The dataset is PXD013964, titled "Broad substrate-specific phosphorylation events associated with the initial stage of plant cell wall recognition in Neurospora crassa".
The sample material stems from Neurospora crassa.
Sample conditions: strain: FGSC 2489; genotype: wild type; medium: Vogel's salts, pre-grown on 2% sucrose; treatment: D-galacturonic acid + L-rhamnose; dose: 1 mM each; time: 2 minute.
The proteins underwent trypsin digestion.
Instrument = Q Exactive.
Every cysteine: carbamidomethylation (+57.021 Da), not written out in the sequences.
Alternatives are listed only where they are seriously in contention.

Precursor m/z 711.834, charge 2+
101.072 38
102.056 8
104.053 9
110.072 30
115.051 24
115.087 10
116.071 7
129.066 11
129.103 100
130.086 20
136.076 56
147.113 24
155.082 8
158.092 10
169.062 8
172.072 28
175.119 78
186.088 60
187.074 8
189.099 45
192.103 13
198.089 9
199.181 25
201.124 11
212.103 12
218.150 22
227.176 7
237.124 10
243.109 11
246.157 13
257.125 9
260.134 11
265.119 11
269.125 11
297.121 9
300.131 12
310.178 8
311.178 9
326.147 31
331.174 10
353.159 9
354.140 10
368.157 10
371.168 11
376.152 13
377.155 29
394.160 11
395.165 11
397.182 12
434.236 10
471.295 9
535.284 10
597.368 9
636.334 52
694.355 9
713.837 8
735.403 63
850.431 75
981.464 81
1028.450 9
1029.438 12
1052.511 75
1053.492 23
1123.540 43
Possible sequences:
1. GGGQAAMDVTTTSAR (99%)
Mods: none
Calculated monoisotopic mass: 1421.6569 Da
Cleavages seen: 12 of 14
Precursor neutral mass: 1421.653 Da
Specificity: one end was not made by the enzyme
Marked peaks:
101.07	Imm-Q
104.05	Imm-M
115.05	b2
158.09	y1-NH3
172.07	b3
175.12	y1
186.09	int GQ
201.12	int VT
243.11	int GGQ
246.16	y2
257.13	int GQA
300.13	b4
353.16	b5-H2O
354.14	b5-NH3
371.17	b5
434.24	y4
535.28	y5
636.33	y6
735.40	y7
850.43	y8
981.46	y9
1052.51	y10
1123.54	y11